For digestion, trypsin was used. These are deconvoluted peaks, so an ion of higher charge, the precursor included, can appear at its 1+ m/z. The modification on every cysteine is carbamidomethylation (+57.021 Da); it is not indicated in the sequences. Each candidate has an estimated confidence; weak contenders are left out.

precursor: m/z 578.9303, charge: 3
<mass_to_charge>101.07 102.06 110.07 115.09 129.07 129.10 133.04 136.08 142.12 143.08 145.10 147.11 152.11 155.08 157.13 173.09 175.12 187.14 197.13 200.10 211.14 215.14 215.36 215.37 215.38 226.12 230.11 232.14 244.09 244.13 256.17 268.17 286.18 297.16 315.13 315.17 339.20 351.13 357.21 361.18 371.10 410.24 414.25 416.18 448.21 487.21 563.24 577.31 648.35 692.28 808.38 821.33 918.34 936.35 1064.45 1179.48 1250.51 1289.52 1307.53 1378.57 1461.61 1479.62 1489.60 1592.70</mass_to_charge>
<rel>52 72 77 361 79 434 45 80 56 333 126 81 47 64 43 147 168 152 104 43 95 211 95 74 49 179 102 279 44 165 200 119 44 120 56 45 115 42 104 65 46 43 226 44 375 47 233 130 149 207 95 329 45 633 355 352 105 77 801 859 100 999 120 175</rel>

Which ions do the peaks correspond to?
ion	m/z
y1 +R	175.12
y2 +G	232.14
y3 +E	361.18
y4 +S	448.21
y5 +D	563.24
y6 +E	692.28
y7 +E	821.33
y8 +D	936.35
y9 +K	1064.45
y10 +D	1179.48
y11 +A	1250.51
y12 +G	1307.53
y13 +A	1378.57
y14 +T	1479.62
y15 +L	1592.70
b2 +AA	143.08
b3 +L	256.17
b4 +T	357.21
y8-H2O	918.34
y12-H2O	1289.52
y14-H2O	1461.61
b4-H2O	339.20
b5-H2O	410.24
a2	115.09
int AG-CO	101.07
int AG	129.07
int TA-CO	145.10
int TA-H2O	155.08
int TA	173.09
int LT-CO	187.14
int LT-H2O	197.13
int AGA	200.10
int LT	215.14
int TAG	230.11
int GAD	244.09
int DK	244.13
int ALT-H2O	268.17
int ALT	286.18
int AGAD	315.13
int ADK	315.17
imm E	102.06

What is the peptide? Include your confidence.
AALTAGADKDEEDSEGR
Confidence: near certain